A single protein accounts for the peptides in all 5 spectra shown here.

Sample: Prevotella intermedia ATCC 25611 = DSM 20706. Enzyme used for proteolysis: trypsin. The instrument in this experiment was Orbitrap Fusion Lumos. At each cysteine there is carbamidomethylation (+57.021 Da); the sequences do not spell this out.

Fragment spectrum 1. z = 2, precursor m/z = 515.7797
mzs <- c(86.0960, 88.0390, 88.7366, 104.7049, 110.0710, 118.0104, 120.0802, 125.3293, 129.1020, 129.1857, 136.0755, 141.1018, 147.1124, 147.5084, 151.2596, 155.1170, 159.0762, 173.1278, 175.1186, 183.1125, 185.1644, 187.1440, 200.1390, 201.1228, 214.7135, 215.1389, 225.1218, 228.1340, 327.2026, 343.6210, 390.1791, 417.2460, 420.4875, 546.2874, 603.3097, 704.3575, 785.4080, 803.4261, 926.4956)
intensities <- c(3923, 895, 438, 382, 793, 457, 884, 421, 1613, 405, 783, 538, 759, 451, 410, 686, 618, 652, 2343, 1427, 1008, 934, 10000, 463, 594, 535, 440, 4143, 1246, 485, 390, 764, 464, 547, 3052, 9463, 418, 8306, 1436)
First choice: NLVTGELER [0.99]
Ions assigned:
86.10,imm. L/I
159.08,int(TG)
173.13,int(VT-28)
175.12,y1
183.11,int(VT-18)
200.14,a2
201.12,int(VT)
228.13,b2
327.20,b3
417.25,y3
546.29,y4
603.31,y5
704.36,y6
785.41,y7-18
803.43,y7

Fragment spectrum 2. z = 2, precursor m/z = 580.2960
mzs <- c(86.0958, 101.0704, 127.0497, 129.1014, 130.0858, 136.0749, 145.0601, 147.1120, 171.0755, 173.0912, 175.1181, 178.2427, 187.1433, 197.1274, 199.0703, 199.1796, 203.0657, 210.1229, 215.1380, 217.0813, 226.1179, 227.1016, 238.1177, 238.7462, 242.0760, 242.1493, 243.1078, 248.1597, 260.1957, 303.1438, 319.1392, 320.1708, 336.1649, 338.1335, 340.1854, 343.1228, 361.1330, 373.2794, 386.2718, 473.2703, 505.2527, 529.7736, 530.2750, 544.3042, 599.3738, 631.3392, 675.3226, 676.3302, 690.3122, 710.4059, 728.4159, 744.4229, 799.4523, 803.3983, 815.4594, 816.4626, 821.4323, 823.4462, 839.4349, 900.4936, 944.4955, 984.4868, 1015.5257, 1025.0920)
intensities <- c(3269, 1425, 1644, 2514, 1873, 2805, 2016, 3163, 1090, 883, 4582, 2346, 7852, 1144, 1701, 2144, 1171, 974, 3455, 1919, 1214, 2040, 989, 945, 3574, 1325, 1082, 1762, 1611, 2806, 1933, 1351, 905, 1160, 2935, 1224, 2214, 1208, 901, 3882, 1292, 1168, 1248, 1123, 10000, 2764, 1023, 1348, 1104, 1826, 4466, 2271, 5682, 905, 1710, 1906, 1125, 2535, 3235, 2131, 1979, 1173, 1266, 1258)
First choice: GSDTAEPELIK [0.99]
Ions assigned:
86.10,imm. L/I
127.05,b2-18
129.10,y1-18
130.09,y1-17
145.06,b2
147.11,y1
242.08,b3-18
260.20,y2
340.19,int(PEL)
343.12,b4-18
361.13,b4
373.28,y3
599.37,y5
710.41,y6-18
728.42,y6
799.45,y7
900.49,y8
1015.53,y9

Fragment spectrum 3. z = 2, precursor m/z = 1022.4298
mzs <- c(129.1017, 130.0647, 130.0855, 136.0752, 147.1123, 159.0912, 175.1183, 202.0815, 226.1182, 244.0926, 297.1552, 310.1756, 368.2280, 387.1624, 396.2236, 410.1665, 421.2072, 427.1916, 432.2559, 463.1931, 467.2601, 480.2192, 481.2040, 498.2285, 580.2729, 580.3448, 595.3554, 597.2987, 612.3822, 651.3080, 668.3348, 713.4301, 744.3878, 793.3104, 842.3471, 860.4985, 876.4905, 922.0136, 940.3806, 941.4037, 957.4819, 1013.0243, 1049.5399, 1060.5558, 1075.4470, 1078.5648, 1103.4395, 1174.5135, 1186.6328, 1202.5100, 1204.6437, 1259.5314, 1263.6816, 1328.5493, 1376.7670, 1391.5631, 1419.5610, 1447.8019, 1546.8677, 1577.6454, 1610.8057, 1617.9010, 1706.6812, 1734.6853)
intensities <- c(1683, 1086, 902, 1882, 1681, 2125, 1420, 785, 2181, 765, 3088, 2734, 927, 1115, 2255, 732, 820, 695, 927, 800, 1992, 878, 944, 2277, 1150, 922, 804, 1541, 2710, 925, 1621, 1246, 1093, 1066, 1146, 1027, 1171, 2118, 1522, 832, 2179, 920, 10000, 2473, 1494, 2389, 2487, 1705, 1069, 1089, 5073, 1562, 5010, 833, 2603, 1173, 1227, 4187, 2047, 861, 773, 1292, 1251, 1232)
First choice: RDDENYFYVGCWEYK [0.99]
Ions assigned:
129.10,y1-18
130.09,y1-17
136.08,imm. Y
147.11,y1
159.09,imm. W
310.18,y2
387.16,b3
421.21,y3-18
793.31,b6
842.35,y6
940.38,b7
1075.45,a8
1103.44,b8
1174.51,a9
1202.51,b9
1259.53,b10
1391.56,a11
1419.56,b11
1706.68,a13
1734.69,b13

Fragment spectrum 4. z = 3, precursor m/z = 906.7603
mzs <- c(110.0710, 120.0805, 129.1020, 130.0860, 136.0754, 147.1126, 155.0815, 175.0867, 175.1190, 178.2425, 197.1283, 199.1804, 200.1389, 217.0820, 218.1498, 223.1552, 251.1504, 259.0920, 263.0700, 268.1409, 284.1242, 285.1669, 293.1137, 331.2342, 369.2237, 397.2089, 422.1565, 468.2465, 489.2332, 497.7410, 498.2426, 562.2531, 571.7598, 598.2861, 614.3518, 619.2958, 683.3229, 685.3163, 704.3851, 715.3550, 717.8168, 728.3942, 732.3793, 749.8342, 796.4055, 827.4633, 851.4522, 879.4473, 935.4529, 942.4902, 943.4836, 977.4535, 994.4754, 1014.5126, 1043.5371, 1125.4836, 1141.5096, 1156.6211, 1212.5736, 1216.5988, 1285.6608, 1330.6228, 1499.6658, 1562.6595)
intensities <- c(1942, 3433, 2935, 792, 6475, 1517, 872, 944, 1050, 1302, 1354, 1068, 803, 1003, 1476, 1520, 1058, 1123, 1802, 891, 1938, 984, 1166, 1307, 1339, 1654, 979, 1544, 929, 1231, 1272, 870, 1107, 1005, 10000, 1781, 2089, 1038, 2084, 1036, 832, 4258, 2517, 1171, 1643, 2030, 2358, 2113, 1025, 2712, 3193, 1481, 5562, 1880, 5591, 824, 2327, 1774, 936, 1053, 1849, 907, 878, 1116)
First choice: QRYGNLFDM(+15.99)YEEITDVNPGELAK [0.99]
Ions assigned:
120.08,imm. F
129.10,y1-18
130.09,y1-17
136.08,imm. Y
147.11,y1
155.08,int(PG)
200.14,y2-18
217.08,int(TD)
218.15,y2
259.09,int(EE)
263.07,int(DM(+15.99))
268.14,b2-17
284.12,int(PGE)
285.17,b2
293.11,int(YE)
331.23,y3
397.21,int(PGEL)
422.16,int(YEE)
468.25,int(PGELA)
497.74,b8^2
498.24,b8^2+i
562.25,b9-18^2
614.35,y6
619.30,b5
704.39,a6
715.36,b6-17
728.39,y7
732.38,b6
827.46,y8
851.45,a7
879.45,b7
942.49,y9
977.45,b8-17
994.48,b8
1043.54,y10
1141.51,b9
1156.62,y11
1285.66,y12
1562.66,b12

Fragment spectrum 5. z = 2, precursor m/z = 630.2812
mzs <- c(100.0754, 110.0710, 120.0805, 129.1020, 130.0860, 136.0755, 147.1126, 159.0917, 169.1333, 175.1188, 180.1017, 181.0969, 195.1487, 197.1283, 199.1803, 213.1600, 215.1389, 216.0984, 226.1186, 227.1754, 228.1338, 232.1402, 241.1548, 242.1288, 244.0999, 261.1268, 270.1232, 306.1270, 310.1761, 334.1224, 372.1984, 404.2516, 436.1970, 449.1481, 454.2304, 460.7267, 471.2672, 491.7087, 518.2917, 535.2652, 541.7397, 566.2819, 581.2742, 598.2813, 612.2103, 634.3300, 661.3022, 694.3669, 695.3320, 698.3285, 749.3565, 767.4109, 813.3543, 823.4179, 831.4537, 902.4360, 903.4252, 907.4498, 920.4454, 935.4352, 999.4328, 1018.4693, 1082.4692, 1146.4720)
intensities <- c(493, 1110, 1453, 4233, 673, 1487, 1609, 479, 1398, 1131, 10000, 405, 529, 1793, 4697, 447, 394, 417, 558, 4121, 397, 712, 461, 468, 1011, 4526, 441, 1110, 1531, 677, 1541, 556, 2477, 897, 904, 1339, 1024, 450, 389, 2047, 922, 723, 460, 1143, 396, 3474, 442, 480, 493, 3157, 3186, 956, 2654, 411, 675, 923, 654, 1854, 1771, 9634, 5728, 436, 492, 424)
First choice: IM(+15.99)WDYVGM(+15.99)GR [0.99]
Ions assigned:
136.08,imm. Y
159.09,imm. W
175.12,y1
197.13,b2-64
232.14,y2
261.13,b2
372.20,y4-64
436.20,y4
449.15,int(M(+15.99)WD)
471.27,y5-64
491.71,y8-17^2
535.27,y5
598.28,parent-64^2
612.21,int(M(+15.99)WDY)
634.33,y6-64
661.30,b5-64
698.33,y6
749.36,y7-64
813.35,y7
935.44,y8-64
999.43,y8
1082.47,y9-64
1146.47,y9

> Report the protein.
succinate dehydrogenase (sdhA, A0A0S3UKA6).

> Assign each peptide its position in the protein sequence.
NLVTGELER (210-218), QRYGNLFDMYEEITDVNPGELAK (381-403), IMWDYVGMGR (529-538), RDDENYFYVGCWEYK (618-632), GSDTAEPELIK (633-643).

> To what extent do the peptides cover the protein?
68 out of 660 residues (10%).